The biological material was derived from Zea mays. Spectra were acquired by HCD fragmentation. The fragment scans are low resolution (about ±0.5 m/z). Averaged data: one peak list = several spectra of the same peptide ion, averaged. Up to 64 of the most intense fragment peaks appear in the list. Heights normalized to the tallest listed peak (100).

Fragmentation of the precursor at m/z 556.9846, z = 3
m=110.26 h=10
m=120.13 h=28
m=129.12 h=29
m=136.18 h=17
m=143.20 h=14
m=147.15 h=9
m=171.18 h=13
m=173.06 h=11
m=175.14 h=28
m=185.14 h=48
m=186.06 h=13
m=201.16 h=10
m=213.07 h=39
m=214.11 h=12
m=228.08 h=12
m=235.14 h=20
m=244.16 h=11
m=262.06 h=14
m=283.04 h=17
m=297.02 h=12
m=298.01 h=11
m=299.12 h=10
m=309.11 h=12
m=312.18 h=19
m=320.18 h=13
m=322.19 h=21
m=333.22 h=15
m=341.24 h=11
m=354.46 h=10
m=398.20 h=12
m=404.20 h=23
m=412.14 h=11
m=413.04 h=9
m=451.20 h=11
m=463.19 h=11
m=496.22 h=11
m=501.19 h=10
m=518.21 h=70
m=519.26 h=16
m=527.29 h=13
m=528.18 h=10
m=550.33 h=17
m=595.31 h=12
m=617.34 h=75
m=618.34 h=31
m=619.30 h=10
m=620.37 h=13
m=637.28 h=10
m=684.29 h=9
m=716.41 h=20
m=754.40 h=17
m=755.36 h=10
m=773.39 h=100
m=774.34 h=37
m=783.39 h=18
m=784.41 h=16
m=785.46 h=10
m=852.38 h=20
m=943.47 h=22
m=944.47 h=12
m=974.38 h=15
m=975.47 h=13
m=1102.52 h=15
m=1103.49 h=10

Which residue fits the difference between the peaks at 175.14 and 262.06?
The spacing comes out at 86.92. That corresponds to serine (S), residue mass 87.03.

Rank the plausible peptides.
IVVAGAGSAGIGVVNAASR [secure]

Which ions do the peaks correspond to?
y8 773.39; y6 617.34; y5 518.21; a2 185.14; b2 213.07; y8 13C 774.34; y6 13C 618.34; y1 175.14; y4 404.20; y10 943.47; y7 716.41; b3 312.18; b10 783.39; b7-H2O 550.33; y5 13C 519.26; y3 333.22; y2 262.06; b13 2+ 527.29; y6 2+ 309.11; y10 13C 944.47; y5-NH3 501.19